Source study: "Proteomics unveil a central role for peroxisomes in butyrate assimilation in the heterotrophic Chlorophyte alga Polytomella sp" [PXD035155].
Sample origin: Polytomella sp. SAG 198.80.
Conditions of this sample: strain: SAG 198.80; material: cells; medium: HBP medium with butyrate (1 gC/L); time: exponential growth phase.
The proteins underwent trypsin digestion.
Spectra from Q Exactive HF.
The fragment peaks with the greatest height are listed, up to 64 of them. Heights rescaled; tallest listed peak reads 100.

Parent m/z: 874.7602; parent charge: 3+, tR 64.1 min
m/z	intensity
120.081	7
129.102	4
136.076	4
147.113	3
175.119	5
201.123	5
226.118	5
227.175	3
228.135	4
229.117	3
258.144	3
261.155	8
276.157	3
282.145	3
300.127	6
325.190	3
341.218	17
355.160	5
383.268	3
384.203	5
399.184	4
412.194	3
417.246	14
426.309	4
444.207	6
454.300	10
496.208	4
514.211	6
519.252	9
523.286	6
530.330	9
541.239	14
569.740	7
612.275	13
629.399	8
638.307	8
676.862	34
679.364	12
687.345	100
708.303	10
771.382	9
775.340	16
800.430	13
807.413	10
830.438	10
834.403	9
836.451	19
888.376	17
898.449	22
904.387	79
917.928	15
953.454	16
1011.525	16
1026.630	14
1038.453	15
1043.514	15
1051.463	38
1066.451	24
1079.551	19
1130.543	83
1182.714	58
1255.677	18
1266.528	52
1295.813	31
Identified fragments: 147.113 -> y1, 276.157 -> y2, 519.252 -> y4, 687.345 -> y6, 800.430 -> y7, 1043.514 -> y9, 1130.543 -> y10, 775.340 -> b6, 904.387 -> b7, 1051.463 -> b8, 1266.528 -> b10, 129.102 -> y1-H2O, 258.144 -> y2-H2O, 201.123 -> int. IS, 226.118 -> int. PQ, 227.175 -> int. LI, 355.160 -> int. PQE, 412.194 -> int. PAGW, 444.207 -> int. ISNE, 541.239 -> int. PQEW, 612.275 -> int. PQEWA, 120.081 -> imm F, 136.076 -> imm Y
Interpretation: YPQEWAEFSQLISNELPAGWEK
Probability correct: 0.99
Chemical formula: C122H172N28O37; Calculated mass: 2621.2438 Da; Mass error: +5.7 ppm; Share of listed intensity explained: 48%; Cleavages seen: 11 of 21; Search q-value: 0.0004; From protein: Transketolase (PPAR00522_LOCUS13317, A0A7S0V5K1); Precursor neutral mass: 2621.259 Da